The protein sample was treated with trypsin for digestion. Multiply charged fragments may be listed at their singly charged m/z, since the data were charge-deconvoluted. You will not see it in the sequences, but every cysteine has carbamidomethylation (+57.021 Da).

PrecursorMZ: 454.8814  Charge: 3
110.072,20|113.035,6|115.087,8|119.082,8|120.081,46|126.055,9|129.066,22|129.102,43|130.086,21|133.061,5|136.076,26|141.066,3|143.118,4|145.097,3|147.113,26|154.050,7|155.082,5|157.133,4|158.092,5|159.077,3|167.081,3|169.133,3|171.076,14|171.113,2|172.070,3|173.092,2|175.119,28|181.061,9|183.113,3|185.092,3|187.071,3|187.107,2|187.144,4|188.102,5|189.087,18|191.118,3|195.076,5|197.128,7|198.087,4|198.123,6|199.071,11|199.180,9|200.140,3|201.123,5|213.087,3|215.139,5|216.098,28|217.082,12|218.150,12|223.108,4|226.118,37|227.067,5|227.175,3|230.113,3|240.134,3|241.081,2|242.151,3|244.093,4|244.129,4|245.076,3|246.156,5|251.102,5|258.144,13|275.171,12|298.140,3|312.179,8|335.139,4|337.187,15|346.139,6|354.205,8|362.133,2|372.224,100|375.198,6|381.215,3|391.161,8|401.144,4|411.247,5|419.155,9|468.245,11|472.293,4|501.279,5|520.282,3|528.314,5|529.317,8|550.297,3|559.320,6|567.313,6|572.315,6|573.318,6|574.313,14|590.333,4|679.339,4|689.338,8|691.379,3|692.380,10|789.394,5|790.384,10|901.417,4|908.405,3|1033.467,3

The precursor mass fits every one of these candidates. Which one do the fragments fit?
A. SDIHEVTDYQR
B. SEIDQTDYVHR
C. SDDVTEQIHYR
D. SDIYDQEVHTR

B (SEIDQTDYVHR). Looking at matched b and y ions, we get 1 for A, 8 for B, 1 for C and 1 for D.

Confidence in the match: 99%
Peak annotations: 110.07 -> imm. H, 136.08 -> imm. Y, 158.09 -> y1-NH3, 175.12 -> y1, 189.09 -> a2, 199.07 -> b2-H2O, 217.08 -> b2, 312.18 -> y2, 411.25 -> y3, 574.31 -> y4, 689.34 -> y5, 790.38 -> y6, 901.42 -> y7-NH3, 1033.47 -> y8